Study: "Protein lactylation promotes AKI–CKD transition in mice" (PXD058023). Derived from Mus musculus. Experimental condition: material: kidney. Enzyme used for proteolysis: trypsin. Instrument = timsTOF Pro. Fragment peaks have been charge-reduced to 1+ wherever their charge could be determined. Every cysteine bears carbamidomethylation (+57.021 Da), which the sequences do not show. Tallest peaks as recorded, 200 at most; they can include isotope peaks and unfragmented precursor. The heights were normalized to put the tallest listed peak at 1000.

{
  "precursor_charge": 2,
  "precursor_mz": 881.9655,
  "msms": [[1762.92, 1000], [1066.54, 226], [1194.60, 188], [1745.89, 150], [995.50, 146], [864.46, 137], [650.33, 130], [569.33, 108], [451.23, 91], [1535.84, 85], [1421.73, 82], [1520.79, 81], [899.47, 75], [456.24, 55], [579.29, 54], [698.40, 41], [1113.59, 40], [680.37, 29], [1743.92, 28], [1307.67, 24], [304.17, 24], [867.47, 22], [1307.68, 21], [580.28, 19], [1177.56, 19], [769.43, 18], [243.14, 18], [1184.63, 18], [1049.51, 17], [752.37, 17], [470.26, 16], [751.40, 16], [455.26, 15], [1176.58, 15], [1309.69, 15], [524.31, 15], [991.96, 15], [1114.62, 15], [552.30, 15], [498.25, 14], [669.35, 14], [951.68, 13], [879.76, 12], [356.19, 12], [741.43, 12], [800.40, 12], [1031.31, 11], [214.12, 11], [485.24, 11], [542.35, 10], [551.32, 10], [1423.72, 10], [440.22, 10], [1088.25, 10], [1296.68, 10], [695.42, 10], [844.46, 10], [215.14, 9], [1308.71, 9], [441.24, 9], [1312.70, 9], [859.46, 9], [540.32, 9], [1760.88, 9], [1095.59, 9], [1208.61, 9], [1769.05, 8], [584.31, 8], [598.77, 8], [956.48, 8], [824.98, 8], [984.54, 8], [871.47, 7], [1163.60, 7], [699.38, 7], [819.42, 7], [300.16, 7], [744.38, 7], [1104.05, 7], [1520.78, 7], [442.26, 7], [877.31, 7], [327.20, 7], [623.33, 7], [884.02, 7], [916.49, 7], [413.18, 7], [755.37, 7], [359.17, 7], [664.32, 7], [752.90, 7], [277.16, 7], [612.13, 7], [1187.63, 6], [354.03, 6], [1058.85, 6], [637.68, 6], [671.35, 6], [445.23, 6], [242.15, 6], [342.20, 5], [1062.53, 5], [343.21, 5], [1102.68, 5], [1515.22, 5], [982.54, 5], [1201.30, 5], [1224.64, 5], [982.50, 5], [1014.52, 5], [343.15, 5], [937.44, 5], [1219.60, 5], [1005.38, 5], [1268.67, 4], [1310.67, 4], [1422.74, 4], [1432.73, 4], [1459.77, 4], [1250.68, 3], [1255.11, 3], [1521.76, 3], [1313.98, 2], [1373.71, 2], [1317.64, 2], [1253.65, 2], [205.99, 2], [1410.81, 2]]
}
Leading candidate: LEVNLQAMK[hydroxyisobutyryl]AQFER (prob. 0.90)
Modified residues: hydroxyisobutyrylation on K9
Error: +4.6 ppm
Explained intensity: 73%
Taxon: Mus musculus
Observed mass: 1761.916 Da
Residues whose order the peaks leave open: L1-E2, E13-R14
Assignments:
304.17	y(2)+ +ER
451.23	y(3)+ +F
579.29	y(4)+ +Q
650.33	y(5)+ +A
864.46	y(6)+ +K[hydroxyisobutyryl]
995.50	y(7)+ +M
498.25	y(7)++
1066.54	y(8)+ +A
1194.60	y(9)+ +Q
1307.68	y(10)+ +L
1421.73	y(11)+ +N
1520.79	y(12)+ +V
243.14	b(2)+ +LE
456.24	b(4)+ +VN
569.33	b(5)+ +L
899.47	b(8)+ +QAM
1113.59	b(9)+ +K[hydroxyisobutyryl]
1184.63	b(10)+ +A
1312.70	b(11)+ +Q
1459.77	b(12)+ +F
1049.51	y(8)-NH3+
1176.58	y(9)-H2O+
1177.56	y(9)-NH3+
551.32	b(5)-H2O+
552.30	b(5)-NH3+
680.37	b(6)-NH3+
751.40	b(7)-NH3+
1095.59	b(9)-H2O+
584.31	b(10)-NH3++
215.14	a(2)+
871.47	a(8)+
1762.92	prec+
214.12	int VN
455.26	int VNLQ
1422.74	y(11)+ M+1